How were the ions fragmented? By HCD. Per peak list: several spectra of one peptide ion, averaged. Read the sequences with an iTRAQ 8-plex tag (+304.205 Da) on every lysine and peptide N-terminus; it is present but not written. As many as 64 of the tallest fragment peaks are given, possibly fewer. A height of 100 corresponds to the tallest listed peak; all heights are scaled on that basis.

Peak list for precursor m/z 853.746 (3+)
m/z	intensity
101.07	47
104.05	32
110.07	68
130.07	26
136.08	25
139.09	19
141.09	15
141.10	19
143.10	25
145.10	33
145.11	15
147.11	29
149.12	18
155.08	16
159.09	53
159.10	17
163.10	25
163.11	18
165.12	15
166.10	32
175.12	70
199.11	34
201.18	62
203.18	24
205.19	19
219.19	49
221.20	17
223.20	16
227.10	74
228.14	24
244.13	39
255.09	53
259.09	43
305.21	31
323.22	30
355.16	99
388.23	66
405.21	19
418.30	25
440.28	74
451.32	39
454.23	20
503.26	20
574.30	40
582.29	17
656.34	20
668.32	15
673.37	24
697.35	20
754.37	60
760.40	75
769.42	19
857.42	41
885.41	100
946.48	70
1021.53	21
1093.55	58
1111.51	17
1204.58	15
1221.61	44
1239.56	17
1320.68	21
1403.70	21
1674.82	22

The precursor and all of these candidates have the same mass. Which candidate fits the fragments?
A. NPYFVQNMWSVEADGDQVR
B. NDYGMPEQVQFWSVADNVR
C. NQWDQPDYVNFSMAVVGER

Final answer: B, NDYGMPEQVQFWSVADNVR.

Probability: 0.99
Interpreted peaks: 885.41: b5 | 355.16: int. PEQ | 760.40: y7 | 175.12: y1 | 946.48: y8 | 388.23: y3 | 754.37: b4 | 1093.55: y9 | 159.09: immonium W | 101.07: immonium Q | 1221.61: y10 | 857.42: a5 | 574.30: y5 | 104.05: immonium M | 305.21: whole tag | 136.08: immonium Y | 673.37: y6 | 1674.82: y14 | 1320.68: y11 | 503.26: y4 | 697.35: b3 | 656.34: y6-NH3 | 454.23: int. PEQV | 1111.51: b7 | 1239.56: b8 | 582.29: int. PEQVQ | 1204.58: y10-NH3